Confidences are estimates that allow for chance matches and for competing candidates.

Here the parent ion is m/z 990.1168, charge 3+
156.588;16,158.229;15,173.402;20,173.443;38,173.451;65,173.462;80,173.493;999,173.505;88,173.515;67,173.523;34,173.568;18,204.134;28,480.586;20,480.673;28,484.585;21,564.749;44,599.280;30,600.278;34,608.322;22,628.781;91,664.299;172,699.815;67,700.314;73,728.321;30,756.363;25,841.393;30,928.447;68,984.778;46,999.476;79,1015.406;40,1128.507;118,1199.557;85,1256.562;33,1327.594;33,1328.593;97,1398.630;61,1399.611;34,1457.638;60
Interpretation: [Gln->pyro-Glu]-QLEQEKC[Carboxymethyl]DIQAALEEAEASLEHEEGK (secure)
Mods: cyclisation to pyroglutamate on the N-terminus and carboxymethylation on C7
Molecular formula: C123H194N32O51S
Theoretical neutral mass: 2967.3291 Da
Precursor error: -0.2 ppm
Bonds covered: 14 of 25
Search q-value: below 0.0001
Species: Sus scrofa
Measured neutral mass: 2967.329 Da
Order taken from the database: Q1-D8, A16-E17, H22-E24, G25-K26
Fragment ions: 664.299: b11++, 1128.507: b9, 1328.593: y12, 628.781: b10++, 1199.557: y11, 999.476: y9, 700.314: b12++ isotope, 928.447: y8, 699.815: b12++, 1398.630: b12, 1457.638: y13, 564.749: b9++, 1015.406: b8, 600.278: y11++, 1256.562: b10, 1327.594: b11, 841.393: y7, 728.321: y6, 599.280: y5, 204.134: y2, 756.363: b13++

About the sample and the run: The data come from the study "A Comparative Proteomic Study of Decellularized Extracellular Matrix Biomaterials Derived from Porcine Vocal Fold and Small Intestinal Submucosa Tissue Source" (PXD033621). Taxonomy: Sus scrofa. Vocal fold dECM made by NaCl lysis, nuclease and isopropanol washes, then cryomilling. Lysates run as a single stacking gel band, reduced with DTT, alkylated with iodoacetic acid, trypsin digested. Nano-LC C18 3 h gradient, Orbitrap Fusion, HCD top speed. Sample details: material: vocal fold; treatment: decellularized. The proteins underwent trypsin digestion. Data were collected on Orbitrap Fusion.